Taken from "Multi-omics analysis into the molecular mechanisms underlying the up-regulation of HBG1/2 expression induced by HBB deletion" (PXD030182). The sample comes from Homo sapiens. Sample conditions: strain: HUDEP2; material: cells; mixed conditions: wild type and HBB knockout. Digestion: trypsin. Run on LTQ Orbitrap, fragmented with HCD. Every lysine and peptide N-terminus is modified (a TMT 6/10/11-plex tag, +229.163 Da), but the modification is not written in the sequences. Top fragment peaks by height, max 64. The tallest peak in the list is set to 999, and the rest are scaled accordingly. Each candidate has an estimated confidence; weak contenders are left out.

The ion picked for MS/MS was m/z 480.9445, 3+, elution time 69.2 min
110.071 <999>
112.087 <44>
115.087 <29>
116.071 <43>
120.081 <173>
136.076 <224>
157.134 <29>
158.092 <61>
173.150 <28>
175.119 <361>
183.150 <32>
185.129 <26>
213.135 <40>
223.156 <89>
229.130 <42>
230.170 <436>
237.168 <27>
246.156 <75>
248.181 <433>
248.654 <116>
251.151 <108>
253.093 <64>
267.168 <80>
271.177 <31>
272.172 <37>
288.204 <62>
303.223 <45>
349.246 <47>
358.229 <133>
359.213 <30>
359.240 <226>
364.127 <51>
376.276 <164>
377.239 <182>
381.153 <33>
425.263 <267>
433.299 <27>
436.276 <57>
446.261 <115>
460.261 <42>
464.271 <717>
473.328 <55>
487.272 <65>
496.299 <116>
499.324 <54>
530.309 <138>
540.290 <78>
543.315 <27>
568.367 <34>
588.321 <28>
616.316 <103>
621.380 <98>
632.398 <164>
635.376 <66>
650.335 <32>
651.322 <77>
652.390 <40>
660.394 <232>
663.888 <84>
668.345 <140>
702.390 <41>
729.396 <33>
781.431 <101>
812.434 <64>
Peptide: FSPVIQDHLR
Match probability: 99%
Modified residues: only the fixed ones
Formula: C63[13C]4H106N17[15N]O17
Explained intensity: 62%
Backbone bonds with an ion: 8 of 9
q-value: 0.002
From protein: Spatacsin (SPG11, Q96JI7)
Organism: Homo sapiens
Annotation:
imm. H 110.071
imm. R-NH3 112.087
imm. F 120.081
y1-NH3+ 158.092
y1+ 175.119
y3++ 213.135
internal HL-CO 223.156
whole tag 230.170
internal HL 251.151
internal DH 253.093
y2-NH3+ 271.177
y2+ 288.204
a1+ 349.246
b1+ 377.239
internal QDH 381.153
y3+ 425.263
a2+ 436.276
b2-H2O+ 446.261
b2+ 464.271
y4+ 540.290
b3-H2O+ 543.315
a4+ 632.398
y5-H2O+ 650.335
y5-NH3+ 651.322
b4+ 660.394
y5+ 668.345
y6+ 781.431